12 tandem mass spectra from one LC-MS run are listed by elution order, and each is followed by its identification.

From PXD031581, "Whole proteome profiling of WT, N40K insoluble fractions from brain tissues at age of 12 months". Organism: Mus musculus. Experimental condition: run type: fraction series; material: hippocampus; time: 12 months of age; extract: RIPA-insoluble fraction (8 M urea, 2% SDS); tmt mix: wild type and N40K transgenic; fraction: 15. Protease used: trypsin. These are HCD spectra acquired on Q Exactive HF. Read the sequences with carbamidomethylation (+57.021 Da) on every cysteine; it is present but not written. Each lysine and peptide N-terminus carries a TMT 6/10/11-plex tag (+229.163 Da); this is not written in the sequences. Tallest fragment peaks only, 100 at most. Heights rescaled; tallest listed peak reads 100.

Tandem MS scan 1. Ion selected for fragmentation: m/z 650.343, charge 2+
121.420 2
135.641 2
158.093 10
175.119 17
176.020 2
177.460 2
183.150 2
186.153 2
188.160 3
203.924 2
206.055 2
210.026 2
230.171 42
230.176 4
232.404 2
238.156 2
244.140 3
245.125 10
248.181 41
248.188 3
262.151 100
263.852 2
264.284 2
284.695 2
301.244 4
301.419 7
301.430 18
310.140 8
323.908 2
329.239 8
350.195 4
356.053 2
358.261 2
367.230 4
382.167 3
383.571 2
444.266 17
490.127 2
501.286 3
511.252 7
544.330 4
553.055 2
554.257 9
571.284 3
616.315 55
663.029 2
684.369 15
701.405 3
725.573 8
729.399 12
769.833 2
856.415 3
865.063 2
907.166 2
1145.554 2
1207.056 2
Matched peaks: 158.09: y1-NH3 | 175.12: y1 | 230.17: intact tag | 244.14: y2-H2O | 245.13: y2-NH3 | 262.15: y2 | 301.24: a1 | 310.14: int(PPD) | 329.24: b1 | 444.27: b2 | 501.29: b3 | 554.26: y5-NH3 | 571.28: y5 | 616.32: b4 | 684.37: y6 | 701.41: a5 | 729.40: b5 | 856.42: y8
Best candidate: VDGDLPPDSR
Probability correct: 0.99
Could also be: nothing close
PTMs: only the fixed ones | Observed mass: 1298.671 Da | Residues the ladder does not order: P6-D8

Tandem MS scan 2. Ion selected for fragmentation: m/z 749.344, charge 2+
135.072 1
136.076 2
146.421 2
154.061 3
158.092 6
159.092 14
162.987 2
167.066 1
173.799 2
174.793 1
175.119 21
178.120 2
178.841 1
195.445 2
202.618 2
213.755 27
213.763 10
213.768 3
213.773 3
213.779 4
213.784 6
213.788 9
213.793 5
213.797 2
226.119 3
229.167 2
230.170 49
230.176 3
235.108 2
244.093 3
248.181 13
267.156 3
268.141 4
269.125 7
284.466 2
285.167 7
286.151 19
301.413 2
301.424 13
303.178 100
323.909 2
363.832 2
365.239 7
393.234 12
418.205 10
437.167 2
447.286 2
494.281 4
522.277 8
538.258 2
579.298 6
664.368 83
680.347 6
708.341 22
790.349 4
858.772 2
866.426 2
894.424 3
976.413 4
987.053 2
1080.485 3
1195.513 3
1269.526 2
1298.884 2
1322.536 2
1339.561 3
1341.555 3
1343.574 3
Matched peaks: 136.08: imm. Y | 158.09: y1-NH3 | 159.09: imm. W | 175.12: y1 | 230.17: intact tag | 244.09: int(DQ) | 285.17: y2-H2O | 286.15: y2-NH3 | 303.18: y2 | 365.24: a1 | 393.23: b1 | 418.21: y3 | 494.28: a2 | 522.28: b2 | 579.30: b3 | 680.35: a4 | 708.34: b4 | 790.35: y6 | 866.43: a5 | 894.42: b5 | 976.41: y8 | 1080.49: b7 | 1195.51: b8
Best candidate: YEGEWADDQR
Probability correct: 0.99
Could also be: nothing close
PTMs: only the fixed ones | Observed mass: 1496.673 Da | Residues the ladder does not order: A6-D7

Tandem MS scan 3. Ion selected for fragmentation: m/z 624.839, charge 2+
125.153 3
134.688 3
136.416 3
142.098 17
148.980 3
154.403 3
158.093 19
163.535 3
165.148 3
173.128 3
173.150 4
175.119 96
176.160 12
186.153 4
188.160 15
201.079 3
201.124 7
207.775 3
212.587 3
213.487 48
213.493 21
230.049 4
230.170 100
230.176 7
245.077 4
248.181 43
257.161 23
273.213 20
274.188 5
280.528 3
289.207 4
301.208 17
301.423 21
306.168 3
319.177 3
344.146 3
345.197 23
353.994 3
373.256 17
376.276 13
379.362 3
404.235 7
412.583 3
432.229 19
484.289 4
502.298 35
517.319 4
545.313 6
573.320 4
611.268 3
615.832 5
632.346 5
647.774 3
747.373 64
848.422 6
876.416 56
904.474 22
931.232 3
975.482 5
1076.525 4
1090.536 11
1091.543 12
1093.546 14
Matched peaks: 158.09: y1-NH3 | 173.13: int(SL-CO) | 175.12: y1 | 201.12: int(SL) | 230.17: intact tag | 245.08: int(DE) | 257.16: y2-NH3 | 274.19: y2 | 344.15: int(DEV) | 345.20: b1 | 373.26: y3 | 404.24: a2 | 432.23: b2 | 484.29: y4-H2O | 502.30: y4 | 517.32: a3 | 545.31: b3 | 615.83: precursor-H2O 2+ | 632.35: b4 | 747.37: b5 | 848.42: a6 | 876.42: b6 | 904.47: y8 | 975.48: b7
Best candidate: DSLSDEVVR
Probability correct: 0.99
Could also be: nothing close
PTMs: only the fixed ones | Observed mass: 1247.663 Da | Residues the ladder does not order: none

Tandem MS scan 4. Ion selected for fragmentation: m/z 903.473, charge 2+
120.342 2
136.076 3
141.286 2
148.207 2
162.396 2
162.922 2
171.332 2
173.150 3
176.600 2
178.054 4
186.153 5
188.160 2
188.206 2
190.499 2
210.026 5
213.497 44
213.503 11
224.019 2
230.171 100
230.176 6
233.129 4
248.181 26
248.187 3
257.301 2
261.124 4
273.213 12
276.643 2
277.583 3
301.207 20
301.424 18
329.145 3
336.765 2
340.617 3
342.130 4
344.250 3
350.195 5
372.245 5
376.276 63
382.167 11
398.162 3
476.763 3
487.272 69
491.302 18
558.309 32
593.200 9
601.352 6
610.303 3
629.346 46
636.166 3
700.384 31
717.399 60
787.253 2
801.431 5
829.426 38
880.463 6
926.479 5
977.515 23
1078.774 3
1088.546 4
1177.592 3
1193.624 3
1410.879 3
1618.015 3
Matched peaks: 136.08: imm. Y | 230.17: intact tag | 233.13: int(PY-CO) | 261.12: int(PY) | 273.21: a1 | 301.21: b1 | 329.15: int(ADAA) | 342.13: int(PED) | 344.25: a2 | 372.25: b2 | 376.28: y1 | 487.27: b3 | 491.30: y2 | 558.31: b4 | 601.35: a5 | 629.35: b5 | 700.38: b6 | 717.40: y4 | 801.43: a7 | 829.43: b7 | 880.46: y5 | 926.48: b8 | 977.52: y6 | 1088.55: y7-H2O | 1177.59: y8
Best candidate: AADAAAEPYPEDK
Probability correct: 0.99
Could also be: nothing close
PTMs: only the fixed ones | Observed mass: 1804.931 Da | Residues the ladder does not order: P10-E11

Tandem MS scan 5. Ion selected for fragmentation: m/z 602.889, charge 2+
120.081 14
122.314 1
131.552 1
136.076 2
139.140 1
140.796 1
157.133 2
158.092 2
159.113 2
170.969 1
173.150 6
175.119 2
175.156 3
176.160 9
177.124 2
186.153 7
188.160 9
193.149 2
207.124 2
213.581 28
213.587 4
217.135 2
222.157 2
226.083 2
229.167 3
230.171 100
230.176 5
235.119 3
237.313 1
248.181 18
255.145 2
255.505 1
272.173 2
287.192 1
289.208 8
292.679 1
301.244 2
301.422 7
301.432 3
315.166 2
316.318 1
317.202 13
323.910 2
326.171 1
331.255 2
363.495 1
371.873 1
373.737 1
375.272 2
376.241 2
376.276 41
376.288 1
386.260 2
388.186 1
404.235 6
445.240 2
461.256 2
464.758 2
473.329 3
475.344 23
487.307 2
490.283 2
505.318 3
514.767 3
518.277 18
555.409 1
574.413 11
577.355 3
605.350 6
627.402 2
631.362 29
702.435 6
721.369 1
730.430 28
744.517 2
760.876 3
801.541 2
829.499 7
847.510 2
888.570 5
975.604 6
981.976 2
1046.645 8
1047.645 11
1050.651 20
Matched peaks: 230.17: intact tag | 289.21: a1 | 315.17: int(SGGL) | 317.20: b1 | 376.24: a2 | 376.28: y1 | 404.24: b2 | 461.26: b3 | 475.34: y2 | 490.28: a4 | 518.28: b4 | 574.41: y3 | 631.36: b5 | 702.44: a6 | 730.43: b6 | 744.52: y5 | 801.54: y6 | 829.50: b7 | 888.57: y7
Best candidate: SSGGLVVK
Probability correct: 0.99
Could also be: nothing close
PTMs: only the fixed ones | Observed mass: 1203.763 Da | Residues the ladder does not order: none

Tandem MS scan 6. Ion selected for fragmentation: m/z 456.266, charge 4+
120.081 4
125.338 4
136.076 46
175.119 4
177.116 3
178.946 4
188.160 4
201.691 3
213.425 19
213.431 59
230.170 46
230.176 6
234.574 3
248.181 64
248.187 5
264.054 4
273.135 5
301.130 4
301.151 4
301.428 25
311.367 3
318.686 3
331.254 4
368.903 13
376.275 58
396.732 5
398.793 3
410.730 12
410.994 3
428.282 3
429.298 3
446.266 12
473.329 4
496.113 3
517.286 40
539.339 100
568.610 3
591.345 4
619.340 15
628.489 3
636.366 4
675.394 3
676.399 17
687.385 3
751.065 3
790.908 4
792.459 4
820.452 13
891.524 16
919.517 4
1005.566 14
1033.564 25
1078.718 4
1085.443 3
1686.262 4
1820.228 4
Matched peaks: 136.08: imm. Y | 230.17: intact tag | 273.14: int(HY-CO) | 301.13: int(HY) | 301.15: int(SVN) | 318.69: b3 2+ | 376.28: y1 | 410.73: b5 2+ | 517.29: b7 2+ | 539.34: y2 | 619.34: b3-NH3 | 636.37: b3 | 676.40: y3 | 792.46: a5 | 820.45: b5 | 891.52: a6 | 919.52: b6 | 1005.57: a7 | 1033.56: b7
Best candidate: RSYPSVNIHYK
Probability correct: 0.99
Could also be: nothing close
PTMs: only the fixed ones | Observed mass: 1821.035 Da | Residues the ladder does not order: R1-Y3, P4-S5

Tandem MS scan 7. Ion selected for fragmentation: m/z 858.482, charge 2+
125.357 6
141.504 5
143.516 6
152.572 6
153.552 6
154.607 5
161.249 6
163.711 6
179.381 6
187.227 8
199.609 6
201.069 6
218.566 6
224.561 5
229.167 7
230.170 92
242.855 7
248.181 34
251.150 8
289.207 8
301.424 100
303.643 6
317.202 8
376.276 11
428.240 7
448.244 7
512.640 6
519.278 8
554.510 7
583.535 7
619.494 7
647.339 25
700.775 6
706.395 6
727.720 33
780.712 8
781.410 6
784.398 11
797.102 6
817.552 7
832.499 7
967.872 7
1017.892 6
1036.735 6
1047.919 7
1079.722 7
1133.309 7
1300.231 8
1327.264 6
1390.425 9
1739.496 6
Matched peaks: 230.17: intact tag | 289.21: a1 | 317.20: b1 | 376.28: y1 | 448.24: b2 | 519.28: b3 | 647.34: b4 | 706.40: y4 | 784.40: b5
Best candidate: SMAQHLIDTNK
Probability correct: 0.90
Could also be: nothing close
PTMs: only the fixed ones | Observed mass: 1714.949 Da | Residues the ladder does not order: D8-N10

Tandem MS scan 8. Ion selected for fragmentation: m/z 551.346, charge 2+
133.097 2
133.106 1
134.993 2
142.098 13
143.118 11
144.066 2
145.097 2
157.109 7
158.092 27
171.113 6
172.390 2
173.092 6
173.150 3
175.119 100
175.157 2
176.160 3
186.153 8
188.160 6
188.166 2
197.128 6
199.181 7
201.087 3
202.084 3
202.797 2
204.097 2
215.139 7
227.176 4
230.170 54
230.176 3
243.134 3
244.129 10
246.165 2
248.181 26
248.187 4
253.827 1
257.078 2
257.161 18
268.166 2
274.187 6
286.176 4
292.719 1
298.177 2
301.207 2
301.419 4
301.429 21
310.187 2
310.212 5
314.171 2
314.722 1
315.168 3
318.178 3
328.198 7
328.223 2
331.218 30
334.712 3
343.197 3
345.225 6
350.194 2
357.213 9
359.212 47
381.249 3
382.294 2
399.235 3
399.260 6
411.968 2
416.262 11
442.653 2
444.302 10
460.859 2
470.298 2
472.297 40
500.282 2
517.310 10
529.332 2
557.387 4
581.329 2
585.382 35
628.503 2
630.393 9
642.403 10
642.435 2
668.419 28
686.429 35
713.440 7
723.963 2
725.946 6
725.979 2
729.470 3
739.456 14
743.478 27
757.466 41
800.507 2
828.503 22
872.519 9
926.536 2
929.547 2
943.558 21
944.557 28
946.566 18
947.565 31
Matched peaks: 143.12: int(AV-CO) | 145.10: int(TA-CO) | 157.11: y1-H2O | 158.09: y1-NH3 | 171.11: int(AV) | 173.09: int(TA) | 175.12: y1 | 197.13: int(LT-H2O) | 199.18: int(LL-CO) | 215.14: int(LT) | 227.18: int(LL) | 230.17: intact tag | 244.13: int(TAA) | 257.16: y2-NH3 | 268.17: int(LTA-H2O) | 274.19: y2 | 286.18: int(LTA) | 310.21: int(LLT-H2O) | 328.20: y3-NH3 | 328.22: int(LLT) | 331.22: a1 | 343.20: int(TAAV) | 345.23: y3 | 357.21: int(LTAA) | 359.21: b1 | 399.24: y4-NH3 | 399.26: int(LLTA) | 416.26: y4 | 444.30: a2 | 472.30: b2 | 500.28: y5-NH3 | 517.31: y5 | 557.39: a3 | 585.38: b3 | 630.39: y6 | 668.42: b4-H2O | 686.43: b4 | 729.47: a5 | 739.46: b5-H2O | 743.48: y7 | 757.47: b5 | 800.51: a6 | 828.50: b6
Best candidate: ELLTAAVR
Probability correct: 0.99
Could also be: nothing close
PTMs: only the fixed ones | Observed mass: 1100.677 Da | Residues the ladder does not order: none

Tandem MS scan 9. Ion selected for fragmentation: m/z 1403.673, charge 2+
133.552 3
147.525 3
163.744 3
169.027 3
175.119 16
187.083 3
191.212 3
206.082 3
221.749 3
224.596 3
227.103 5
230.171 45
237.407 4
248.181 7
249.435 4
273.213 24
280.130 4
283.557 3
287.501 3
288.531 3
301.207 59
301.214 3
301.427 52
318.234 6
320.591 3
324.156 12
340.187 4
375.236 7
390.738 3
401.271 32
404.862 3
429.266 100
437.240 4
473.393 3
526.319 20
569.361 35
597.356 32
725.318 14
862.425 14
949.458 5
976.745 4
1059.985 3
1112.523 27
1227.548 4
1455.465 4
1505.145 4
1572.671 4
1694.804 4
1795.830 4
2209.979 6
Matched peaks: 175.12: y1 | 227.10: int(PE) | 230.17: intact tag | 273.21: a1 | 301.21: b1 | 324.16: int(PPE) | 340.19: int(PEL) | 375.24: y3 | 401.27: a2 | 429.27: b2 | 437.24: int(PPEL) | 526.32: b3 | 569.36: a4 | 597.36: b4 | 862.43: y8 | 949.46: y9 | 1112.52: y10 | 1227.55: y11 | 1572.67: y14 | 1694.80: b14 | 2209.98: y20
Best candidate: AQPAPPELNSESEDYSPSSSETVR
Probability correct: 0.90
Could also be: nothing close
PTMs: only the fixed ones | Observed mass: 2805.331 Da | Residues the ladder does not order: P5-S10, E11-E13, P17-E21, T22-V23

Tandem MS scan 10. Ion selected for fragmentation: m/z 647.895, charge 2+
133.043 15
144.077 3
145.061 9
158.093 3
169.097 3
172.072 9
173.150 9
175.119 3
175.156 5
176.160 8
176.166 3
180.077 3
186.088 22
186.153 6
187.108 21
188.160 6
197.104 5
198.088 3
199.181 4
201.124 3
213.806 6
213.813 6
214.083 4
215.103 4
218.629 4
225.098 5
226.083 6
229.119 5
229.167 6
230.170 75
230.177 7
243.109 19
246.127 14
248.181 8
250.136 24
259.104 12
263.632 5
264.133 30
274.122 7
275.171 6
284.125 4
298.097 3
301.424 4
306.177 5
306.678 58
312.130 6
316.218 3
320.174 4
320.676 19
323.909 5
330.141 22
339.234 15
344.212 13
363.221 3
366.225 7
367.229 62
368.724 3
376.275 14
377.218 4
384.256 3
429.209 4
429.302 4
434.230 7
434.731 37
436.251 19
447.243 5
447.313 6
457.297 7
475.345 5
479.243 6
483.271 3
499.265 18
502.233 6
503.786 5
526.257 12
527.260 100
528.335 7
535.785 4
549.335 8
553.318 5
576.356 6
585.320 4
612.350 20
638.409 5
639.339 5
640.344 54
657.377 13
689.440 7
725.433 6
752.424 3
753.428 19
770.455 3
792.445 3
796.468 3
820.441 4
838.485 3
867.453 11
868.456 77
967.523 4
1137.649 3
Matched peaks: 230.17: intact tag | 316.22: a1 | 344.21: b1 | 376.28: y1 | 429.30: a2 | 457.30: b2 | 475.35: y2 | 528.34: b3 | 638.41: y3 | 640.34: b4-NH3 | 657.38: b4 | 792.45: a5 | 820.44: b5 | 838.49: y5
Best candidate: NLAEYVK
Probability correct: 0.90
Could also be: nothing close
PTMs: only the fixed ones | Observed mass: 1293.775 Da | Residues the ladder does not order: none

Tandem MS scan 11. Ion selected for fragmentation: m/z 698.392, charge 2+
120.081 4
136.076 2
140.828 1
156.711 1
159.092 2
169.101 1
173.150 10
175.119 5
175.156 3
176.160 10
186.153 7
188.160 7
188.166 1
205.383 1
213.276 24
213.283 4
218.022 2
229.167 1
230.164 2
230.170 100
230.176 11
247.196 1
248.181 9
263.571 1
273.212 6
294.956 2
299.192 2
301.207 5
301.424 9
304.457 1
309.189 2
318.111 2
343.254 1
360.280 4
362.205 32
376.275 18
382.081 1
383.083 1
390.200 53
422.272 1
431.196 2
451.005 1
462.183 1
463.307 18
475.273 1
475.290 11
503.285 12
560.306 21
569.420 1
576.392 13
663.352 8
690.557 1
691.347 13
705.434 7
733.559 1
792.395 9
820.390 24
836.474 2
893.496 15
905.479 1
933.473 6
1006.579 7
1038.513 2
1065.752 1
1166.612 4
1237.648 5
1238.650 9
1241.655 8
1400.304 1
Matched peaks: 230.17: intact tag | 318.11: int(GME) | 362.21: a1 | 376.28: y1 | 390.20: b1 | 431.20: int(IGME) | 463.31: y2 | 475.29: a2 | 503.29: b2 | 560.31: b3 | 576.39: y3 | 663.35: a4 | 691.35: b4 | 705.43: y4 | 792.40: a5 | 820.39: b5 | 836.47: y5 | 893.50: y6 | 905.48: a6 | 933.47: b6 | 1006.58: y7
Best candidate: CIGMELSK
Probability correct: 0.99
Could also be: nothing close
PTMs: only the fixed ones | Observed mass: 1394.769 Da | Residues the ladder does not order: none

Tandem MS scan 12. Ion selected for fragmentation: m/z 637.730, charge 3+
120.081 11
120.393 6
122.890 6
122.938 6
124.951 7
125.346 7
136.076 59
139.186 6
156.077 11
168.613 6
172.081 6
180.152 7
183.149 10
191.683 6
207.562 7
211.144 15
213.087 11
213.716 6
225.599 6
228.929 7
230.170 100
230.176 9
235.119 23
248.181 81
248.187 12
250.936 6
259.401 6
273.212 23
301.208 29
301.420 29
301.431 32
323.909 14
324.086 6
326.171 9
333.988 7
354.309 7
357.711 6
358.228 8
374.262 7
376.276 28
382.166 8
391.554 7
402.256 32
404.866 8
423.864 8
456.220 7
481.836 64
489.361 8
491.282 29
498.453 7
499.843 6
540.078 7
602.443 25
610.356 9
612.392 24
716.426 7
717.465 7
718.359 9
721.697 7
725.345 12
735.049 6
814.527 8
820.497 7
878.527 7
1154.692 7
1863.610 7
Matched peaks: 230.17: intact tag | 273.21: a1 | 301.21: b1 | 374.26: a2 | 376.28: y1 | 402.26: b2 | 489.36: y2 | 602.44: y3 | 612.39: b4 | 717.47: y4 | 814.53: y5
Best candidate: ATPLLESRPDLLK
Probability correct: 0.99
Could also be: nothing close
PTMs: only the fixed ones | Observed mass: 1910.168 Da | Residues the ladder does not order: P3-L4, L5-R8